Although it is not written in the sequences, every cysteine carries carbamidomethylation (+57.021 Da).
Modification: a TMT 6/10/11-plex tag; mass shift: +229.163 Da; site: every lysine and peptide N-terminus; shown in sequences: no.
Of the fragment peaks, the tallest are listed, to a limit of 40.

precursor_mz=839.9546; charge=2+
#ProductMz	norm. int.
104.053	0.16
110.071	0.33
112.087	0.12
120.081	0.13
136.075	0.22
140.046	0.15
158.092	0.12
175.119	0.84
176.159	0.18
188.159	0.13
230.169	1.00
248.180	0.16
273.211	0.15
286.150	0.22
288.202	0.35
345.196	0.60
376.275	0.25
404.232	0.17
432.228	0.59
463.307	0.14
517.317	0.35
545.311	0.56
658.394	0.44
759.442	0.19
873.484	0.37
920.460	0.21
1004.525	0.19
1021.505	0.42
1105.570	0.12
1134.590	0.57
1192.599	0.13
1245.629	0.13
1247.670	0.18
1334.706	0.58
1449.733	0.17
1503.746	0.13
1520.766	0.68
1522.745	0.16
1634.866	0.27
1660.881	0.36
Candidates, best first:
  DSILTNMTSALQR (prob. 0.99)
PTMs: only the fixed ones
Cleavages seen: 10 of 12
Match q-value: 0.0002
Source protein: Centrosomal protein POC5 (NEMVEDRAFT_v1g246342, A7SNC0)
Position in protein: 247-259
Peak assignments: immonium M at 104.053 | immonium R-NH3 at 112.087 | y_1-NH3 at 158.092 | y_1 at 175.119 | whole tag at 230.169 | y_2-NH3 at 286.150 | b_1 at 345.196 | a_2 at 404.232 | b_2 at 432.228 | a_3 at 517.317 | b_3 at 545.311 | b_4 at 658.394 | b_5 at 759.442 | b_6 at 873.484 | y_8 at 920.460 | b_7 at 1004.525 | y_9 at 1021.505 | b_8 at 1105.570 | y_10 at 1134.590 | b_9 at 1192.599 | b_10-H2O at 1245.629 | y_11 at 1247.670 | y_12 at 1334.706

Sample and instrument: The sample under study is from Nematostella vectensis. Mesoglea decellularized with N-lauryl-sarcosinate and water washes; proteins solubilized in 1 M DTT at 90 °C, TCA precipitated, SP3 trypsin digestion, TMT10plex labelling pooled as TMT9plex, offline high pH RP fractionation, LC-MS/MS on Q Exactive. The proteins had been digested by trypsin. Acquisition was done on Q Exactive.